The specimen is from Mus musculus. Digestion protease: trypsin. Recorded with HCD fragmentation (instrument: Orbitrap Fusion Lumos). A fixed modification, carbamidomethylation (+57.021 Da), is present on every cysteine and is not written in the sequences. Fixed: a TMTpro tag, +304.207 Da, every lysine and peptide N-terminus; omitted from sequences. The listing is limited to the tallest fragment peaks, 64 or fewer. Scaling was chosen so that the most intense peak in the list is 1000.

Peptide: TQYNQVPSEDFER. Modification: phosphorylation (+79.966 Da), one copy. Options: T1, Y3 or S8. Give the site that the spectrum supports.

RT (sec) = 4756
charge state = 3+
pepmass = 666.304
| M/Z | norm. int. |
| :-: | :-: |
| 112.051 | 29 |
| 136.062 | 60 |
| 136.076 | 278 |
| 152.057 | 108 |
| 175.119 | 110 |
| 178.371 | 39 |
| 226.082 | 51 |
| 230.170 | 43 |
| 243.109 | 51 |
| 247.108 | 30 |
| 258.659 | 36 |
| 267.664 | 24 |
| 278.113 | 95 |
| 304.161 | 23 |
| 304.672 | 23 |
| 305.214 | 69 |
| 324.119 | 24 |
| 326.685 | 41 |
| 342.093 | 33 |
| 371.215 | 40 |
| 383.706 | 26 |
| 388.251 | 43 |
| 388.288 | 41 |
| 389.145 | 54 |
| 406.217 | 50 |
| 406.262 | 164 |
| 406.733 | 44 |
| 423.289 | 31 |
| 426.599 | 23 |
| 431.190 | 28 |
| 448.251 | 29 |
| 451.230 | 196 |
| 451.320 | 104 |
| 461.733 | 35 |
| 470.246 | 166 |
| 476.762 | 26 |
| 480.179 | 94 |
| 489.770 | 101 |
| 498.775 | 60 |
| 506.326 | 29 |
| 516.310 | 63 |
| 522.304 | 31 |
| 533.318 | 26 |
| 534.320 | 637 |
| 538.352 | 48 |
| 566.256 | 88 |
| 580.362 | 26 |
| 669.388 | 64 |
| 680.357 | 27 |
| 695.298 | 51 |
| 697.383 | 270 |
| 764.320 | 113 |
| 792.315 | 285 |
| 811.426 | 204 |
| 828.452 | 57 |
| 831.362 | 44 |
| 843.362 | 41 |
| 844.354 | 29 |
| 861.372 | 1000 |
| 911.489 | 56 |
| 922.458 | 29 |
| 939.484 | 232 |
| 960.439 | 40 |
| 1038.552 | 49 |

b3 at 697.383, b4 at 811.426 and b5 at 939.484 will fit S8 but will not fit Y3. Looking at b2 at 534.320, b3 at 697.383 and b5 at 939.484, the match is with S8, not with T1. Modified at S8: TQYNQVPS(+79.97)EDFER.

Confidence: confident
Explained peaks:
- 175.119: y1
- 304.161: y2
- 451.230: y3
- 566.256: y4
- 695.298: y5
- 480.179: y7++
- 406.262: b1
- 534.320: b2
- 697.383: b3
- 811.426: b4
- 939.484: b5
- 1038.552: b6
- 764.320: y6-H3PO4
- 861.372: y7-H3PO4
- 431.190: y7-H3PO4++
- 960.439: y8-H3PO4
- 516.310: b2-H2O
- 680.357: b3-NH3
- 922.458: b5-NH3
- 506.326: a2
- 669.388: a3
- 911.489: a5
- 243.109: int NQ
- 278.113: int YN
- 136.076: Imm-Y
- 305.214: intact tag